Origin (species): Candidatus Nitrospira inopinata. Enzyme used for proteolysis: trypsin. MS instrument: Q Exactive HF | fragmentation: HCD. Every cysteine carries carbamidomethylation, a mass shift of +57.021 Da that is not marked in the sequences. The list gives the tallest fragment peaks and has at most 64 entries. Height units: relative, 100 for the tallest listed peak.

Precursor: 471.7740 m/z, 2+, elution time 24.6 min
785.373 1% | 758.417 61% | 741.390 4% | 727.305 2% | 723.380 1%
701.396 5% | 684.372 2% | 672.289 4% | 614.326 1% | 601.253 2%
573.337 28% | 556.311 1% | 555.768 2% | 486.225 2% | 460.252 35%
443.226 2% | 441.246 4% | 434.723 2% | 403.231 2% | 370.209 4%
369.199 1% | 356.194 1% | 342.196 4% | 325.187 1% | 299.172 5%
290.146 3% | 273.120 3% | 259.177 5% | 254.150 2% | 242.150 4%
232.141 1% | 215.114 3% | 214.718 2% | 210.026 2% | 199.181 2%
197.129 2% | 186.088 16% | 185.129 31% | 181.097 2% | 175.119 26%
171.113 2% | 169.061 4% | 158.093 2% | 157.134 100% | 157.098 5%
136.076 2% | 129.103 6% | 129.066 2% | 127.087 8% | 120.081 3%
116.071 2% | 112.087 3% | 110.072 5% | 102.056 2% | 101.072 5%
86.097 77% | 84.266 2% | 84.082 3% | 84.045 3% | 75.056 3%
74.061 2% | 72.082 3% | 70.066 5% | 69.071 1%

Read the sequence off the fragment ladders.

The 2+ precursor ion, m/z 471.7740, has neutral mass 941.533 Da.

y series from the C-terminal end, starting value H2O + H+ (19.018):
y1 175.119: +156.101 = R
y2 290.146: +115.027 = D
y3 403.231: +113.085 = L/I
y4 460.252: +57.021 = G
y5 573.337: +113.085 = L/I
y6 701.396: +128.059 = Q
y7 758.417: +57.021 = G
Whole peptide (MH+) minus the last y ion: 184.12 = a mass that would fit A + L/I

With a proton (1.007) as the starting point, the b ladder from the N-terminus reads:
b2 185.129: +184.122 = a mass that would fit A + L/I
b3 242.150: +57.021 = G
b4 370.209: +128.059 = Q

That gives [gap 184.122]GQLGLDR; these steps do not settle the rest. Each L may be isoleucine.

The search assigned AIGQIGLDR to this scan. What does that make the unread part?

AI accounts for the 184.122 gap (calc. 184.121).
Peptide mass: 941.529 Da (calculated).

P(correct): 0.99
Marked peaks:
m/z 84.045: Q-NH3 immonium
m/z 86.097: L/I immonium
m/z 101.072: Q immonium
m/z 112.087: R-NH3 immonium
m/z 157.134: a2
m/z 158.093: y1-NH3
m/z 171.113: internal-IG
m/z 175.119: y1
m/z 185.129: b2
m/z 186.088: internal-GQ
m/z 242.150: b3
m/z 273.120: y2-NH3
m/z 290.146: y2
m/z 299.172: internal-IGQ
m/z 342.196: y6-H2O^2
m/z 356.194: internal-GQIG
m/z 370.209: b4
m/z 403.231: y3
m/z 443.226: y4-NH3
m/z 460.252: y4
m/z 556.311: y5-NH3
m/z 573.337: y5
m/z 684.372: y6-NH3
m/z 701.396: y6
m/z 741.390: y7-NH3
m/z 758.417: y7